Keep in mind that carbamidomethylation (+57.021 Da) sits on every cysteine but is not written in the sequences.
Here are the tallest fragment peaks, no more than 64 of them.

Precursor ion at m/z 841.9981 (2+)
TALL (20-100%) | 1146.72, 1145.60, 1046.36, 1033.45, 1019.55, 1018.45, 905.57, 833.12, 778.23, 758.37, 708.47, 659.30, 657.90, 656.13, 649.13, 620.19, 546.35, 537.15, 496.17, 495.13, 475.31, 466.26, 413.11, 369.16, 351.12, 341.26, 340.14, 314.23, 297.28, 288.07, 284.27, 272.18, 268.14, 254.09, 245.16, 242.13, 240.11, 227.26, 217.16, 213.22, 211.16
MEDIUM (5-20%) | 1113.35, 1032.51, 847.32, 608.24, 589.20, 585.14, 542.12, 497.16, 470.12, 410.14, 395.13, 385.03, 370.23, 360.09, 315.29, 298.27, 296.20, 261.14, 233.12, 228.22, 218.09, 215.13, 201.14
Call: (pyro)-QGVTPAQLFVLASLKK
Conf.: very high
Mass error: +2.9 ppm; Explained intensity: 34%; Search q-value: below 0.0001; Source protein: HTH-type transcriptional repressor MdtR (mdtR, O32181); Protein positions: 33-48; Protein's organism: Bacillus subtilis
Peaks accounted for: 240.11 a3, 268.14 b3, 341.26 a4, 351.12 b4-18, 369.16 b4, 466.26 b5, 475.31 y4, 537.15 b6, 546.35 y5, 657.90 y12^2+, 659.30 y6, 708.47 y13^2+, 758.37 y7 or y14^2+, 833.12 p-18^2+, 905.57 y8, 1146.72 y10

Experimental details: Sample from Bacillus subtilis subsp. subtilis NCIB 3610 = ATCC 6051 = DSM 10. The sample: strain: NCIB 3610; material: pellicle biofilm cells; time: 32 h. Cleavage enzyme: trypsin. Acquired with HCD fragmentation. Expect fragment mass errors of up to 0.5 m/z.